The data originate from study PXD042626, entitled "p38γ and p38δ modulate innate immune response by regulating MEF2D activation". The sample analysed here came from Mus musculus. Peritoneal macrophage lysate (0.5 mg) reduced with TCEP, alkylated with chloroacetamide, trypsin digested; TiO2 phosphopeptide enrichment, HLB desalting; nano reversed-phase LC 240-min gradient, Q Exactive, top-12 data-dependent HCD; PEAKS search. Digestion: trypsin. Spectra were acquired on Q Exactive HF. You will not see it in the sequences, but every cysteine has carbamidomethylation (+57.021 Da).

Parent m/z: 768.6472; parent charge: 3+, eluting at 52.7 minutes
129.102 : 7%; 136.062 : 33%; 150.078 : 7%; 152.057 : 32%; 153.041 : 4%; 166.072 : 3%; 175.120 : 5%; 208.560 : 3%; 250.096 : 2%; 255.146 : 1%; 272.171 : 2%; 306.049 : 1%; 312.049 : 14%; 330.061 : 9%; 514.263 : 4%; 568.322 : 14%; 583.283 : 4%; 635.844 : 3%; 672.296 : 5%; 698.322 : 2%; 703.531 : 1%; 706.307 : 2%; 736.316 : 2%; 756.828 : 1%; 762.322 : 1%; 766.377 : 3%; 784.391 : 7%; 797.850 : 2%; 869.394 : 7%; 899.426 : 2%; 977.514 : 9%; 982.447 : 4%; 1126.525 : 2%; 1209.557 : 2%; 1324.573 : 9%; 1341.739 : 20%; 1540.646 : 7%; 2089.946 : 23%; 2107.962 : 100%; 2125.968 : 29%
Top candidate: RLEDS(+79.97)EREET(+79.97)DSEPQAPR
Estimated confidence: 0.90
Competing matches: n/a
Modifications: phosphorylation on S5 and phosphorylation on T10
Formula: C85H140N28O43P2
Bonds covered: 6 of 17
Protein match: Battenin (Cln3, Q61124)
Protein positions: 10-27
Organism: Mus musculus
Order taken from the database: R1-D4, S5-T10, S12-E13, P14-A16
Peaks accounted for:
129.102 : 7% unknown; 136.062 : 33% unknown; 150.078 : 7% unknown; 152.057 : 32% unknown; 153.041 : 4% unknown; 166.072 : 3% unknown; 175.120 : 5% y1; 208.560 : 3% unknown; 250.096 : 2% unknown; 255.146 : 1% y2-NH3; 272.171 : 2% y2; 306.049 : 1% unknown; 312.049 : 14% unknown; 330.061 : 9% unknown; 514.263 : 4% b4; 568.322 : 14% y5; 583.283 : 4% b5-H3PO4; 635.844 : 3% unknown; 672.296 : 5% unknown; 698.322 : 2% unknown; 703.531 : 1% unknown; 706.307 : 2% unknown; 736.316 : 2% unknown; 756.828 : 1% unknown; 762.322 : 1% unknown; 766.377 : 3% y7-H2O; 784.391 : 7% y7; 797.850 : 2% unknown; 869.394 : 7% unknown; 899.426 : 2% y8; 977.514 : 9% unknown; 982.447 : 4% y9-H3PO4; 1126.525 : 2% b9-H3PO4; 1209.557 : 2% unknown; 1324.573 : 9% unknown; 1341.739 : 20% unknown; 1540.646 : 7% unknown; 2089.946 : 23% unknown; 2107.962 : 100% unknown; 2125.968 : 29% unknown